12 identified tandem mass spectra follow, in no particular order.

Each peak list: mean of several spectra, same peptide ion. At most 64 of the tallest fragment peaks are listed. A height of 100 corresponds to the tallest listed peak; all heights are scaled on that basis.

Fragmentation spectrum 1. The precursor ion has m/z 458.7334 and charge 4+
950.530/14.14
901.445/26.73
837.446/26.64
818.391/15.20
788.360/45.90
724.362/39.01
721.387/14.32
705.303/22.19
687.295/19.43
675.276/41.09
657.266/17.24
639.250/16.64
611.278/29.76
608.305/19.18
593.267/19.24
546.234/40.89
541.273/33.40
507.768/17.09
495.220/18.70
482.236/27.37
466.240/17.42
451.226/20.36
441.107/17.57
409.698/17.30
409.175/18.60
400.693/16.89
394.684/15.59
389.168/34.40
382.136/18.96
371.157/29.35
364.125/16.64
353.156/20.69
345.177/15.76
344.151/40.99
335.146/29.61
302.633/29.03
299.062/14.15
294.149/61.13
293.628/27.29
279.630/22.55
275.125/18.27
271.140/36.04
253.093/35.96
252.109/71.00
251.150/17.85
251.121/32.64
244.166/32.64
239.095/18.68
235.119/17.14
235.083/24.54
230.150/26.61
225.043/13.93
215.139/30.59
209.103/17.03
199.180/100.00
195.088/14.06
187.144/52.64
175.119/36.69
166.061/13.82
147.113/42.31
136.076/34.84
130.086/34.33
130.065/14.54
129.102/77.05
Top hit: NHHNTTILLIEHDM(+15.99)K
How sure: 99%
Lower-ranked matches: n/a
Share of listed intensity explained: 68%; From protein: High-affinity branched-chain amino acid transport ATP-binding protein LivG (livG, P0A9S7); Residues: 201-215; Residues the ladder does not order: N1-H2, N4-T5
Assigned peaks: y1 at 147.113, y2 at 294.149, y3 at 409.175, y4 at 546.234, y5 at 675.276, y6 at 788.360, y6^2 at 394.684, y7 at 901.445, y7^2 at 451.226, y8^2 at 507.768, b2 at 252.109, b3 at 389.168, b3^2 at 195.088, b5^2 at 302.633, b6 at 705.303, b6^2 at 353.156, b7 at 818.391, b7^2 at 409.698, b8^2 at 466.240, y1-H2O at 129.102, y1-NH3 at 130.086, y2-CH4SO at 230.150, y3-CH4SO at 345.177, y4-CH4SO at 482.236, y5-CH4SO at 611.278, y5-H2O at 657.266, y6-CH4SO at 724.362, y7-CH4SO at 837.446, y8-CH4SO at 950.530, b2-NH3 at 235.083, b3-H2O at 371.157, b5-H2O^2 at 293.628, b6-H2O at 687.295, b6-H2O^2 at 344.151, b7-H2O^2 at 400.693, internal-TI-CO at 187.144, internal-TI at 215.139, internal-HD at 253.093, internal-HH at 275.125, internal-EHD-H2O at 364.125, internal-EHD at 382.136, internal-IEHD at 495.220

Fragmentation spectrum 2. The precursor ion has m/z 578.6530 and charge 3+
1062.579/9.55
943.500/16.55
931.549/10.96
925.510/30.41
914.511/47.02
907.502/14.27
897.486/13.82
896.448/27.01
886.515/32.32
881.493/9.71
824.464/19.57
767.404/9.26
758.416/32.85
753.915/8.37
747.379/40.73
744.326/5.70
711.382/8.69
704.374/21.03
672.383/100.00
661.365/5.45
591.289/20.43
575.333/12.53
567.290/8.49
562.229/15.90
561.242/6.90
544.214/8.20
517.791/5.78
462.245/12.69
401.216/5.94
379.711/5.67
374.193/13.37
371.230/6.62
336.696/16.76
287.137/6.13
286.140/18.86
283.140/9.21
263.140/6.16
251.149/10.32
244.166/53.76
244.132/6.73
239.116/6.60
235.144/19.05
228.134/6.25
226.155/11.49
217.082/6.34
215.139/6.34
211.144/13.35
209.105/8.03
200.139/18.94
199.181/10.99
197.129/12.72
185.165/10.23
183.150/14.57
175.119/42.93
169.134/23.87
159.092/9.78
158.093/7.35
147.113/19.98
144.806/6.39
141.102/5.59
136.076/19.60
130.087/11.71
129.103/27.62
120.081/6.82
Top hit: NIIRTPETHPLTWR
How sure: 99%
Lower-ranked matches: n/a
Share of listed intensity explained: 30%; From protein: NADH-quinone oxidoreductase subunit F (nuoF, P31979); Residues: 3-16; Residues the ladder does not order: N1-I2, I3-E7, T12-W13
Assigned peaks: y1 at 175.119, y3 at 462.245, y4 at 575.333, y5 at 672.383, y5^2 at 336.696, y12^2 at 753.915, b2 at 228.134, b7 at 824.464, b8 at 925.510, b9 at 1062.579, y1-NH3 at 158.093, b8-H2O at 907.502, a2 at 200.139, internal-LTW at 401.216, Imm-W at 159.092

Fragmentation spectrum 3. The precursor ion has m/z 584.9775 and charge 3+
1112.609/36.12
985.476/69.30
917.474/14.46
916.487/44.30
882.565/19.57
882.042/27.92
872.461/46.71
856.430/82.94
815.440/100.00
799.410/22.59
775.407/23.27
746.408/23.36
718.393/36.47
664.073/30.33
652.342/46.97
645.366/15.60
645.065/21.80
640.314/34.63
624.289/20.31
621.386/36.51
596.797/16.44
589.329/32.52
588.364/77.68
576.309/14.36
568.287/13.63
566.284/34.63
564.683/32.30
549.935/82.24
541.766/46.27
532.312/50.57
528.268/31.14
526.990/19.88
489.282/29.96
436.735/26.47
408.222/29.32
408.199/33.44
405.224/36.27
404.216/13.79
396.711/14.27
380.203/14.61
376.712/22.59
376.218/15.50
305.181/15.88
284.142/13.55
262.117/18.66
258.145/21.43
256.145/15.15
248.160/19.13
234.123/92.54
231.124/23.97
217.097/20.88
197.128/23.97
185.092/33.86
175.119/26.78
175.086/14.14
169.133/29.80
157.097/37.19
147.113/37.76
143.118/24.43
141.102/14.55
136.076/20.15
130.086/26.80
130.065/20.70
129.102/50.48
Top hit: NFGKHPVTPWGVQTKG
How sure: 90%
Lower-ranked matches: n/a
Share of listed intensity explained: 20%; From protein: Large ribosomal subunit protein uL2 (rplB, P60422); Residues: 239-254; Residues the ladder does not order: N1-F2, G3-T8, V12-Q13, T14-G16
Assigned peaks: y3 at 305.181, y5 at 532.312, y6 at 589.329, y7 at 775.407, y8 at 872.461, y8^2 at 436.735, y14^2 at 746.408, b2 at 262.117, y5-NH3^2 at 258.145, y11-H2O^2 at 576.309, b5-H2O at 566.284, a2 at 234.123, internal-PWGVQ at 568.287

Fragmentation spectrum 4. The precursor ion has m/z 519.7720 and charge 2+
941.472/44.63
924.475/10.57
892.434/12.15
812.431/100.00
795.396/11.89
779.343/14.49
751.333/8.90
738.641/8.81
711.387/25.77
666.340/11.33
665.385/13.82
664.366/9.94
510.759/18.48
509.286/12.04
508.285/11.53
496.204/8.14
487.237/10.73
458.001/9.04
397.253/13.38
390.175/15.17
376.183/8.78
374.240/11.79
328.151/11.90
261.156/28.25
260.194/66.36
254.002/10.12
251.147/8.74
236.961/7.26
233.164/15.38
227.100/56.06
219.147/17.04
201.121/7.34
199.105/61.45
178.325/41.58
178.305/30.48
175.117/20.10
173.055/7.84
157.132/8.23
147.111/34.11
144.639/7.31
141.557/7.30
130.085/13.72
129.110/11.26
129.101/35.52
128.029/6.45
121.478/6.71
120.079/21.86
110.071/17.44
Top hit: PETWQHLK
How sure: 99%
Lower-ranked matches: n/a
Share of listed intensity explained: 61%; From protein: Phosphoenolpyruvate carboxykinase (ATP) (pckA, P22259); Residues: 99-106; Residues the ladder does not order: W4-Q5
Assigned peaks: y1 at 147.111, y2 at 260.194, y3 at 397.253, y5 at 711.387, y6 at 812.431, y7 at 941.472, b2 at 227.100, b3 at 328.151, b6 at 779.343, b6^2 at 390.175, b7 at 892.434, y1-H2O at 129.101, y1-NH3 at 130.085, y4-NH3 at 508.285, y6-NH3 at 795.396, b4-H2O at 496.204, a2 at 199.105, prec-H2O^2 at 510.759, internal-HL at 251.147, Imm-H at 110.071

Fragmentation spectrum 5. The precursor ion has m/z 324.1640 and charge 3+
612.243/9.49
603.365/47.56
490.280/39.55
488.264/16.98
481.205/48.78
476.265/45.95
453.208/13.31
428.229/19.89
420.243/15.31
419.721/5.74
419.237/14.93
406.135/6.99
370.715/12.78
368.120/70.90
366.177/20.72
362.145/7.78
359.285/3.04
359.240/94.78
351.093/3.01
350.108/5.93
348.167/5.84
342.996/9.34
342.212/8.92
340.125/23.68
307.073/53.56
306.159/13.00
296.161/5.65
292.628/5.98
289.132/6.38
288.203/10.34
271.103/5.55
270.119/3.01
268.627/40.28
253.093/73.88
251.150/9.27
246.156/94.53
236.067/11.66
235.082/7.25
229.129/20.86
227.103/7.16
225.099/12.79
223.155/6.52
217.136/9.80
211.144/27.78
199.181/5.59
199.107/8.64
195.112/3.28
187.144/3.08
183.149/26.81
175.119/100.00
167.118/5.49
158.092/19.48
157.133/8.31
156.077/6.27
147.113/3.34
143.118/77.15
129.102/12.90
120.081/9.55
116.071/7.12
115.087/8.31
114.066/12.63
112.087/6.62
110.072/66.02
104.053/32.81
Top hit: N(+0.98)DHLMLAR
How sure: 99%
Lower-ranked matches: n/a
Share of listed intensity explained: 62%; From protein: Glucose-1-phosphate adenylyltransferase (glgC, P0A6V1); Residues: 7-14; Residues the ladder does not order: none
Assigned peaks: y1 at 175.119, y2 at 246.156, y3 at 359.240, y4 at 490.280, y5 at 603.365, y6^2 at 370.715, y7^2 at 428.229, b3 at 368.120, b4 at 481.205, b5 at 612.243, y1-NH3 at 158.092, y2-NH3 at 229.129, y3-NH3 at 342.212, b3-H2O at 350.108, b3-NH3 at 351.093, a3 at 340.125, a4 at 453.208, internal-HL-CO at 223.155, internal-DH-CO at 225.099, internal-HL at 251.150, internal-DH at 253.093, internal-DHL at 366.177, Imm-M at 104.053, Imm-H at 110.072, Imm-R-NH3 at 112.087

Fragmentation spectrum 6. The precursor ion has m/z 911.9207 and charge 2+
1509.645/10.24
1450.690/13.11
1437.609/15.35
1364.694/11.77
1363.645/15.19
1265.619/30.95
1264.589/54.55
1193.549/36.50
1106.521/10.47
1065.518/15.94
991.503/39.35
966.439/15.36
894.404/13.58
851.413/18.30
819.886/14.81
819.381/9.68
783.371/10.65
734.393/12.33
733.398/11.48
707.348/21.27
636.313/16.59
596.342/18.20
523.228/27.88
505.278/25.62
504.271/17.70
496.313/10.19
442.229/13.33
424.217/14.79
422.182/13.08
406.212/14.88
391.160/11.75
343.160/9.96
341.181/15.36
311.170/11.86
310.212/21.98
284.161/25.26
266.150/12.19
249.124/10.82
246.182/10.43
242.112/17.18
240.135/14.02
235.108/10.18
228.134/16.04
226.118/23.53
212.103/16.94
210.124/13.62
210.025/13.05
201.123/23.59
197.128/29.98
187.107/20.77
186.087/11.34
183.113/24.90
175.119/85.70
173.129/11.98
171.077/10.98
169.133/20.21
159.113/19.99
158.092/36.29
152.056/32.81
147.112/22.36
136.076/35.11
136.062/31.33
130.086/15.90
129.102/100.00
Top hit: NAKDDDVVDAEFEEVK
How sure: 90%
Lower-ranked matches: n/a
Share of listed intensity explained: 22%; From protein: Chaperone protein DnaK (dnaK, P0A6Y8); Residues: 620-635; Residues the ladder does not order: N1-A2, D4-V7, A10-F12
Assigned peaks: y1 at 147.112, y2 at 246.182, y4 at 504.271, y7 at 851.413, y8 at 966.439, y9 at 1065.518, y13 at 1509.645, y14^2 at 819.381, b2 at 186.087, y1-H2O at 129.102, y1-NH3 at 130.086, a2 at 158.092, y14^2 M+1 at 819.886

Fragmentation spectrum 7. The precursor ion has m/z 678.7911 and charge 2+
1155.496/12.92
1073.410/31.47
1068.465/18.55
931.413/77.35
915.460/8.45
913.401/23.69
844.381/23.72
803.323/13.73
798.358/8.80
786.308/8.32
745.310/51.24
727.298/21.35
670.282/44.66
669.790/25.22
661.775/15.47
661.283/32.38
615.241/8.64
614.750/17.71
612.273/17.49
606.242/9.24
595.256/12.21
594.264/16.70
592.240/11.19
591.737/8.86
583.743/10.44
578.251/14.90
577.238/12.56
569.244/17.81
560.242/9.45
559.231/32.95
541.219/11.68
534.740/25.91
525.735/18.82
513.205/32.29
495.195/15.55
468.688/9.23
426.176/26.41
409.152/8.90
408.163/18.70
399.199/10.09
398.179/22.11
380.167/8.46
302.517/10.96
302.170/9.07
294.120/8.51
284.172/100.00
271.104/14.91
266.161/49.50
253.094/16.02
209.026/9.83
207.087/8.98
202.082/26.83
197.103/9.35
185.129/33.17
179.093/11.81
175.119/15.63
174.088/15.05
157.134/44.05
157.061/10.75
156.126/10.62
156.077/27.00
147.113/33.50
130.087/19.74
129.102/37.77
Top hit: NSSHSVWC(+57.02)DHK
How sure: 99%
Lower-ranked matches: n/a
Share of listed intensity explained: 71%; From protein: HTH-type transcriptional regulator AscG (ascG, P24242); Residues: 154-164; Residues the ladder does not order: N1-S2
Assigned peaks: y1 at 147.113, y2 at 284.172, y3 at 399.199, y4 at 559.231, y5 at 745.310, y6 at 844.381, y7 at 931.413, y8 at 1068.465, y8^2 at 534.740, y9 at 1155.496, y9^2 at 578.251, b2 at 202.082, b4 at 426.176, b5 at 513.205, b6 at 612.273, b7 at 798.358, b9 at 1073.410, y1-H2O at 129.102, y1-NH3 at 130.087, y2-H2O at 266.161, y4-H2O at 541.219, y5-H2O at 727.298, y7-H2O at 913.401, y8-H2O^2 at 525.735, y9-H2O^2 at 569.244, b3-H2O at 271.104, b4-H2O at 408.163, b4-NH3 at 409.152, b5-H2O at 495.195, b6-H2O at 594.264, b6-NH3 at 595.256, a2 at 174.088, a4 at 398.179, prec-H2O^2 at 669.790, prec-NH3^2 at 670.282, internal-DH at 253.094, y4 M+1 at 560.242

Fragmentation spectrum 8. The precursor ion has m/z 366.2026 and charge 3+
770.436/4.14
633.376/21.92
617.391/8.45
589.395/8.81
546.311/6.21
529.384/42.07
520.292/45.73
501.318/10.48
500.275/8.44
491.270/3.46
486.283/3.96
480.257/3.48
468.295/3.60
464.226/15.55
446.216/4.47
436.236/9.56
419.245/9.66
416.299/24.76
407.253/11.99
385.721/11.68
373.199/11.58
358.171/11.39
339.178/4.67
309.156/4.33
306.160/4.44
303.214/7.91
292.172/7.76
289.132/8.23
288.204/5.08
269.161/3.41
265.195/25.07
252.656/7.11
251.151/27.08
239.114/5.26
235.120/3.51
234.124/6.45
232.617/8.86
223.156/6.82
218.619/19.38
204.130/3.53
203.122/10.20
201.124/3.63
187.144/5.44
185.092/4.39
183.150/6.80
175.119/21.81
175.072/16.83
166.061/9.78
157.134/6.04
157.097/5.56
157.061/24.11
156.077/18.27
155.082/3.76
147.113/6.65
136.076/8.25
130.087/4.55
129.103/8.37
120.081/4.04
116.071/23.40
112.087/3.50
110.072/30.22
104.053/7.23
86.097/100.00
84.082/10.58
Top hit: PGATHITIMR
How sure: 99%
Lower-ranked matches: n/a
Share of listed intensity explained: 47%; Residues the ladder does not order: A3-T4
Assigned peaks: y1 at 175.119, y2 at 306.160, y3 at 419.245, y4 at 520.292, y5 at 633.376, y6 at 770.436, y6^2 at 385.721, y9^2 at 500.275, b2 at 155.082, b5 at 464.226, b5^2 at 232.617, y2-NH3 at 289.132, y9-H2O^2 at 491.270, b4-H2O at 309.156, b5-H2O at 446.216, a5 at 436.236, internal-HI-CO at 223.156, internal-TH at 239.114, internal-HI at 251.151, Imm-L/I at 86.097, Imm-M at 104.053, Imm-H at 110.072, Imm-R-NH3 at 112.087

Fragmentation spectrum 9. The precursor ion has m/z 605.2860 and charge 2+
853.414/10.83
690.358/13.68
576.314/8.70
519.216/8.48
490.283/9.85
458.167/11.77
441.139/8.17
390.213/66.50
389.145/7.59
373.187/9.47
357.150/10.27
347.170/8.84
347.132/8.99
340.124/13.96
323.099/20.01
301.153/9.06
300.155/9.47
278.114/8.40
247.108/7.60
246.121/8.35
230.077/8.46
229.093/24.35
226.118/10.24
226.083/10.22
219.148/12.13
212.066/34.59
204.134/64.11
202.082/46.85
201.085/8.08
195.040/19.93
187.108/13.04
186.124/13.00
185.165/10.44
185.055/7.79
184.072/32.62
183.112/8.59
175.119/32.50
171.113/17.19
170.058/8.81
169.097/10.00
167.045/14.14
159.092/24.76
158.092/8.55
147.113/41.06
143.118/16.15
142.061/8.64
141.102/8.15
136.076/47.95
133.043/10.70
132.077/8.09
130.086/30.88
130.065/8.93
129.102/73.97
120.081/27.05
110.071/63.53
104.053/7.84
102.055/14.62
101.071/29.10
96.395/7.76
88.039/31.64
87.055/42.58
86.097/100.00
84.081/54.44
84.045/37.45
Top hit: NNQYNSVWGK
How sure: 99%
Lower-ranked matches: n/a
Share of listed intensity explained: 49%; Residues the ladder does not order: S6-V7
Assigned peaks: y1 at 147.113, y2 at 204.134, y3 at 390.213, y5 at 576.314, y6 at 690.358, y7 at 853.414, b2 at 229.093, b3 at 357.150, y1-H2O at 129.102, y1-NH3 at 130.086, y2-H2O at 186.124, y2-NH3 at 187.108, y3-NH3 at 373.187, b2-NH3 at 212.066, b3-NH3 at 340.124, a1 at 87.055, internal-NSV at 301.153, Imm-Q-NH3 at 84.045, Imm-K-NH3 at 84.081, Imm-Q at 101.071, Imm-Y at 136.076, Imm-W at 159.092

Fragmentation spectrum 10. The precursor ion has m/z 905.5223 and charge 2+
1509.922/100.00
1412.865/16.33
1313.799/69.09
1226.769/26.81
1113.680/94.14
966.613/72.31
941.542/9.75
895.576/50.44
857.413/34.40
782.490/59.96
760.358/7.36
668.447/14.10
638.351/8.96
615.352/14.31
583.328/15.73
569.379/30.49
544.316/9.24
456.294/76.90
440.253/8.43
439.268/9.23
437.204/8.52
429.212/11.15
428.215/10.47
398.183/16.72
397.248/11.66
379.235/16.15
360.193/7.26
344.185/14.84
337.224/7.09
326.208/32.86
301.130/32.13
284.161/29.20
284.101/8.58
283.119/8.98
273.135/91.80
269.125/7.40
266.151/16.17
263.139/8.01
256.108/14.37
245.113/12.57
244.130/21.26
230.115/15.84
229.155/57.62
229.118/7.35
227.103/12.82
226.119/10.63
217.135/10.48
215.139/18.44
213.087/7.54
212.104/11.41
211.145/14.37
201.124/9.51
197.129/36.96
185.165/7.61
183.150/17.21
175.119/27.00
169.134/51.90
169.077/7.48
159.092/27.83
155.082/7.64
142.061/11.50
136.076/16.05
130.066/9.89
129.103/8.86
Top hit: NWPVSLFAINVLPAIR
How sure: 99%
Lower-ranked matches: n/a
Share of listed intensity explained: 69%; Residues the ladder does not order: N1-W2, P13-I15
Assigned peaks: y1 at 175.119, y4 at 456.294, y5 at 569.379, y6 at 668.447, y7 at 782.490, y8 at 895.576, y9 at 966.613, y10 at 1113.680, y11 at 1226.769, y12 at 1313.799, y13 at 1412.865, y14 at 1509.922, b2 at 301.130, b3 at 398.183, y4-NH3 at 439.268, b2-H2O at 283.119, b2-NH3 at 284.101, a2 at 273.135, internal-PV-CO at 169.134, internal-LP-CO at 183.150, internal-PV at 197.129, internal-SL at 201.124, internal-LP at 211.145, internal-PVS-H2O at 266.151, internal-PVS at 284.161, internal-PVSL at 397.248, internal-PVSLF at 544.316, internal-PVSLFA at 615.352, Imm-W at 159.092

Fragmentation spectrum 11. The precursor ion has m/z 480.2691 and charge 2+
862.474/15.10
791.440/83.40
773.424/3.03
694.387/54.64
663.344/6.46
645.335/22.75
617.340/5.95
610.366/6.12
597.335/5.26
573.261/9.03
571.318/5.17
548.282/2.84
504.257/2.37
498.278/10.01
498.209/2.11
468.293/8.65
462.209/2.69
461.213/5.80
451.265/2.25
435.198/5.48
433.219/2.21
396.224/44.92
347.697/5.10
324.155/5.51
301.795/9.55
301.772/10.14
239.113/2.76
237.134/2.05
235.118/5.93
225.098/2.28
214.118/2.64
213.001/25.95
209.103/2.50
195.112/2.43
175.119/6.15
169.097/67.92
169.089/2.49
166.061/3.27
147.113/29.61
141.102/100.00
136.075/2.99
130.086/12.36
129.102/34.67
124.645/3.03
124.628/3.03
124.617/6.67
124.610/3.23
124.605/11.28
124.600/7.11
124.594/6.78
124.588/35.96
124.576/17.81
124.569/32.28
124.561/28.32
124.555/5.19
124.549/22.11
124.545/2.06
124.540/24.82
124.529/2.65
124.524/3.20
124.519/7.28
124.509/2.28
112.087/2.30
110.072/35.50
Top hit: PAPPEHAIK
How sure: 99%
Lower-ranked matches: n/a
Share of listed intensity explained: 61%; From protein: Cell division activator CedA (cedA, P0AE60); Residues: 21-29; Residues the ladder does not order: H6-I8
Assigned peaks: y1 at 147.113, y4 at 468.293, y5 at 597.335, y6 at 694.387, y6^2 at 347.697, y7 at 791.440, y7^2 at 396.224, y8 at 862.474, b2 at 169.097, y1-H2O at 129.102, y1-NH3 at 130.086, y4-NH3 at 451.265, y7-H2O at 773.424, a2 at 141.102, internal-PP at 195.112, internal-HA at 209.103, internal-PPE at 324.155, internal-PEHA at 435.198, internal-PPEH at 461.213, internal-PEHAI at 548.282, internal-PPEHAI at 645.335, Imm-H at 110.072, internal-PPEH M+1 at 462.209

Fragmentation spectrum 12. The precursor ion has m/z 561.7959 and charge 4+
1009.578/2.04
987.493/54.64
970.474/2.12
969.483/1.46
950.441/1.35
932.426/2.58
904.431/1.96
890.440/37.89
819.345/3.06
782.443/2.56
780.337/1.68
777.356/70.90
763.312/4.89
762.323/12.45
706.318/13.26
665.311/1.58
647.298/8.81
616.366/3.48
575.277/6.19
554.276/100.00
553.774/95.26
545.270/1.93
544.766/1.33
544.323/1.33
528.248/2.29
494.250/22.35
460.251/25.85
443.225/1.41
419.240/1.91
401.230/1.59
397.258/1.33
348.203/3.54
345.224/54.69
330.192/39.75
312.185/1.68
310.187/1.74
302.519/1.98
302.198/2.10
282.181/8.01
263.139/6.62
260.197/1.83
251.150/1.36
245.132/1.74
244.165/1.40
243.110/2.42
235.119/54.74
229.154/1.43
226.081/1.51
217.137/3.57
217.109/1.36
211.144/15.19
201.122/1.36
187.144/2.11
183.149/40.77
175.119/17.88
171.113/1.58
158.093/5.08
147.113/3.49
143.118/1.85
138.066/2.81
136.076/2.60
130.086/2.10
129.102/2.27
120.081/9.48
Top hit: NQFAGSVSTITEGAVNATVHIK
How sure: 90%
Lower-ranked matches: n/a
Share of listed intensity explained: 11%; Residues the ladder does not order: N1-Q2, F3-E12, G13-V15, N16-V19
Assigned peaks: y1 at 147.113, y2 at 260.197, y3 at 397.258, y7 at 782.443, y10 at 1009.578, b2 at 243.110, y1-H2O at 129.102, y1-NH3 at 130.086, b2-NH3 at 226.081, b10-H2O at 987.493, Imm-F at 120.081

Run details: The analysed material came from Escherichia coli. MS/MS fragmentation: HCD.